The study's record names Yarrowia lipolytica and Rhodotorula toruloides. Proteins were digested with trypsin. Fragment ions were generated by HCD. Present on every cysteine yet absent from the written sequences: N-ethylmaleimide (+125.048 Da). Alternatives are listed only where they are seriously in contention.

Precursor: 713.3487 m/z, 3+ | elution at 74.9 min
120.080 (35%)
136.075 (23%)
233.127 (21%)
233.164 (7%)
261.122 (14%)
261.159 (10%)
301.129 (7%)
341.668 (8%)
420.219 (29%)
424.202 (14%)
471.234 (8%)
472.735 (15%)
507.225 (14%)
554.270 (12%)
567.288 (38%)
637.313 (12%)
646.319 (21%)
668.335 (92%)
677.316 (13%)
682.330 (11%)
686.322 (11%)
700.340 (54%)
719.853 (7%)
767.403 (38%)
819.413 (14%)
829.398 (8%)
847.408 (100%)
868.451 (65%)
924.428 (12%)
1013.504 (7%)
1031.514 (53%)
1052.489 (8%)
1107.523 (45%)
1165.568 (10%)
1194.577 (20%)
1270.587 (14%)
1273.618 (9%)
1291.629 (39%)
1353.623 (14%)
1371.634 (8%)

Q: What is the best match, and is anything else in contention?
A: HYGLTQFPYYTVTFGTSR (prob. 0.99)

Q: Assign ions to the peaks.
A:
m/z 120.080: imm(F)
m/z 136.075: imm(Y)
m/z 233.127: int PY-CO
m/z 261.122: int PY
m/z 301.129: b2+
m/z 341.668: b6-H2O++
m/z 420.219: y4+
m/z 471.234: b4+
m/z 472.735: b8++
m/z 554.270: b9++
m/z 567.288: y5+
m/z 637.313: y11-H2O++
m/z 646.319: y11++
m/z 668.335: y6+
m/z 677.316: b11-H2O++
m/z 682.330: b6-H2O+
m/z 686.322: b11++
m/z 700.340: b6+
m/z 719.853: y12++
m/z 767.403: y7+
m/z 819.413: a7+
m/z 829.398: b7-H2O+
m/z 847.408: b7+
m/z 868.451: y8+
m/z 1013.504: y9-H2O+
m/z 1031.514: y9+
m/z 1107.523: b9+
m/z 1194.577: y10+
m/z 1270.587: b10+
m/z 1273.618: y11-H2O+
m/z 1291.629: y11+
m/z 1353.623: b11-H2O+
m/z 1371.634: b11+

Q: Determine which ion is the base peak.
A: Assignment for m/z 847.408: b7+, i.e. the first 7 residues (HYGLTQF), charge 1+.

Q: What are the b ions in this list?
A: b2, b4, b6, b7, b8, b9, b10 and b11.